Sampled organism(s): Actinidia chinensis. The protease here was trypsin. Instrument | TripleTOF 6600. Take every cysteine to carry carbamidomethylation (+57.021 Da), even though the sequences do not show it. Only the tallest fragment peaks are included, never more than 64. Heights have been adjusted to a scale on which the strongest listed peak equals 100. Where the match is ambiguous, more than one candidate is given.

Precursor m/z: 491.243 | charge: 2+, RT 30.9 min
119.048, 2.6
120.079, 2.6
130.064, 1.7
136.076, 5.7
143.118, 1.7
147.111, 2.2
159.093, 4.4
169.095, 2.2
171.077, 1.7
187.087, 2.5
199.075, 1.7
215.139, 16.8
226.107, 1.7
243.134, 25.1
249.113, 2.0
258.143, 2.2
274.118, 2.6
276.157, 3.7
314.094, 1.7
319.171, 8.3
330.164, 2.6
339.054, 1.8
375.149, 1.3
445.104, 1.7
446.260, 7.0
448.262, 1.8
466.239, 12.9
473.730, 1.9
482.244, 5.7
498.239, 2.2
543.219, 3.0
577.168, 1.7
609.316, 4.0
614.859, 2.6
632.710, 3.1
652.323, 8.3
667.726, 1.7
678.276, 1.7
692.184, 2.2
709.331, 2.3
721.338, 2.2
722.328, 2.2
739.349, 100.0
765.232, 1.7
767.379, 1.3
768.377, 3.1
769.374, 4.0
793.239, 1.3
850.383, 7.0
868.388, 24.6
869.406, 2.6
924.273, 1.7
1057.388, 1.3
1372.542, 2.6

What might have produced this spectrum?
IESWFGSR
Certainty: almost certain, 99%
Alternatives: none close

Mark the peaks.
120.079 F immonium; 159.093 W immonium; 215.139 a2; 243.134 b2; 274.118 internal-SW; 319.171 y3; 330.164 b3; 466.239 y4; 498.239 b4-H2O; 652.323 y5; 721.338 y6-H2O; 722.328 y6-NH3; 739.349 y6; 850.383 y7-H2O; 868.388 y7

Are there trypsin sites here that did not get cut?
No missed cleavages.